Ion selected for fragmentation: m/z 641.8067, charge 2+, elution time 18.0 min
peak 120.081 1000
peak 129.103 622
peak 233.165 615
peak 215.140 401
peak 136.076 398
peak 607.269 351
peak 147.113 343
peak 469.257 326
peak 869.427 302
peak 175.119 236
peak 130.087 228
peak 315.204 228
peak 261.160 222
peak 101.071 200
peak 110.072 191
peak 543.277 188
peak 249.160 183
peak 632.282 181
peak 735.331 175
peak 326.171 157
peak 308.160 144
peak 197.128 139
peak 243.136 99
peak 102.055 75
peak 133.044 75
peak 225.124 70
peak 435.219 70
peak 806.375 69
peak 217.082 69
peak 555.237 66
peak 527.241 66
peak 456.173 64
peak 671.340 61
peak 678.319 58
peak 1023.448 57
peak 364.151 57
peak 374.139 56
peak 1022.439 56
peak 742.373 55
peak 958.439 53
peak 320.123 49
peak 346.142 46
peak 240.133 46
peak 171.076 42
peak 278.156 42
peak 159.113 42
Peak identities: imm. E (102.055), imm. F (120.081), y1-H2O (129.103), y1-NH3 (130.087), y1 (147.113), a2 (233.165), b2 (261.160), internal FTD-H2O (346.142), internal FTD (364.151), internal PM[+15.9949]E (374.139), y5-CH4SO (543.277), y5 (607.269), y7-CH4SO (671.340), y6 (678.319), y7 (735.331), y8-CH4SO (742.373), y8 (806.375), y10 (1022.439), y10 isotope (1023.448)
Putative IDs:
  LFTDAGAPM[+15.9949]ESK (confidence 99%)
Modifications: oxidation on M9 | Calculated mass: 1281.5911 Da | Error: +6.0 ppm | Explained intensity: 52% | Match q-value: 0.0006 | Protein: Solute carrier family 4 member 11 (Slc4a11, A2AJN7) | Position in protein: 153-164 | Protein's organism: Mus musculus | Order not fixed by the main ion series: L1-F2, T3-D4, P8-S11

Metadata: Sample organism: Mus musculus. Digestion: trypsin. Instrument: Q Exactive.